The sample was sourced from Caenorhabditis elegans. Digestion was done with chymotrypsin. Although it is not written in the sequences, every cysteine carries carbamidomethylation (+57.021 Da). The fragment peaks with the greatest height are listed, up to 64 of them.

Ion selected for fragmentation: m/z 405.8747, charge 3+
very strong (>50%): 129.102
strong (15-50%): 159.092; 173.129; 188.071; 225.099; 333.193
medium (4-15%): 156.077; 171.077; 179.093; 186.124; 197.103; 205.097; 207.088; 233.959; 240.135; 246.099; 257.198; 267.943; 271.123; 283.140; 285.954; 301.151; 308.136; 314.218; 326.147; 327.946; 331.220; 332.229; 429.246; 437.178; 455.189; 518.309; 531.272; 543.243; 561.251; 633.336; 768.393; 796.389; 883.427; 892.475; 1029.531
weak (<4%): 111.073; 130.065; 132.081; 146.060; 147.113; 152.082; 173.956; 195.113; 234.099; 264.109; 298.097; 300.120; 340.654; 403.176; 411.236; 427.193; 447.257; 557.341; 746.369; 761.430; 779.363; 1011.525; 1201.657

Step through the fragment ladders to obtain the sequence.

At charge 3+, a precursor m/z of 405.8747 gives a neutral mass of 1214.602 Da.

y ladder, read from the C-terminal end, beginning with water plus a proton (19.018):
y1 205.097: +186.079 = W
y2 333.193: +128.096 = K
y4 518.309: +185.116 = a mass that would fit G + K
y5 633.336: +115.027 = D
y6 761.430: +128.094 = K
Gap between the last y ion and the whole peptide (MH+): 454.18 = a gap that this step does not resolve

b-ion series, N-terminus onward, starting at 1.007 (a proton):
b2 225.099: +224.092 = a mass that would fit H + S
b3 326.147: +101.048 = T
b4 455.189: +129.042 = E
b? 883.427: +428.238 = a gap that this step does not resolve
b? 1011.525: +128.098 = K
Last b -> MH+ - H2O (whole peptide): 186.07 = W

Together the steps give <gap 224.092>TEKD<gap 185.116>KW, with each open stretch written as its mass.

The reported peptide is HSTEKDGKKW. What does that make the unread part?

- HS: calculated 224.091, observed 224.092
- GK: calculated 185.116, observed 185.116
Its calculated mass is 1214.604 Da, and the precursor gives 1214.602.

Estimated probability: 0.99
Peak identities:
  159.09 Imm-W
  197.10 a2
  205.10 y1
  207.09 b2-H2O
  225.10 b2
  283.14 b5-H2O^2
  301.15 internal KDG
  308.14 b3-H2O
  314.22 internal GKK
  326.15 b3
  333.19 y2
  340.65 b6-H2O^2
  427.19 a4
  429.25 internal KDGK
  437.18 b4-H2O
  455.19 b4
  518.31 y4
  531.27 y9-NH3^2
  633.34 y5
  761.43 y6
  883.43 b8
  1011.53 b9